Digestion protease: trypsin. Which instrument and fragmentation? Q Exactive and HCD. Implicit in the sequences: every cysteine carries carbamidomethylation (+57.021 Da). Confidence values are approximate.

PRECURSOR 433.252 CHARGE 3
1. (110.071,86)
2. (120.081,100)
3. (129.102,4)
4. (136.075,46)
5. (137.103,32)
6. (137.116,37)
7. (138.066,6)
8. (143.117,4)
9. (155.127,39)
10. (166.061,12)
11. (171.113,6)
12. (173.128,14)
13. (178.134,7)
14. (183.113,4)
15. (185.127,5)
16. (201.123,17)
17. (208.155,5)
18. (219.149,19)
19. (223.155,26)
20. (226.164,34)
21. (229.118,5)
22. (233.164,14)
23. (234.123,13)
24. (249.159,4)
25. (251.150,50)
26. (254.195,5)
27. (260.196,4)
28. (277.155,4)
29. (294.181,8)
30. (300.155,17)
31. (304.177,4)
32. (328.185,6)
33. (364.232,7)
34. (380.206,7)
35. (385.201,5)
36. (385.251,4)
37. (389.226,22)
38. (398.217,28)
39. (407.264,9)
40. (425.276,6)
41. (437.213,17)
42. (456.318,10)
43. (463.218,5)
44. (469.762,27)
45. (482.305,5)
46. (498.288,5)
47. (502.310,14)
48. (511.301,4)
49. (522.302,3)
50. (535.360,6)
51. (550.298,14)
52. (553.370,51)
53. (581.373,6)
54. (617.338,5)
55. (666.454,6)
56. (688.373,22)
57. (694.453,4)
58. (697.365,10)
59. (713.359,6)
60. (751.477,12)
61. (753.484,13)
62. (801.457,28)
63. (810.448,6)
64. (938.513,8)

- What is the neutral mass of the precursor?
  Subtract 1.00728 from the m/z and multiply the result by 3: 1296.734 Da.

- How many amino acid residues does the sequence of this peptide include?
  It has 11 residues.

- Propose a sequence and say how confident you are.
  VFLHLADIYAK[Label:13C(6)15N(2)]
Confidence: confident, 99%

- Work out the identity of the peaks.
  imm(H) (110.071), imm(F) (120.081), imm(Y) (136.075), y1-H2O (137.116), y1 (155.127), int(LA) (185.127), int(DI-CO) (201.123), y2-H2O (208.155), a2 (219.149), int(LH-CO) (223.155), y2 (226.164), int(DI) (229.118), int(IY-CO) (249.159), int(LH) (251.150), int(IY) (277.155), int(LAD) (300.155), int(LHL) (364.232), y3 (389.226), int(FLH) (398.217), int(HLAD) (437.213), int(ADIY) (463.218), y8^2+ (469.762), y4 (502.310), int(FLHL) (511.301), y5 (617.338), y6 (688.373), y7 (801.457), y8 (938.513)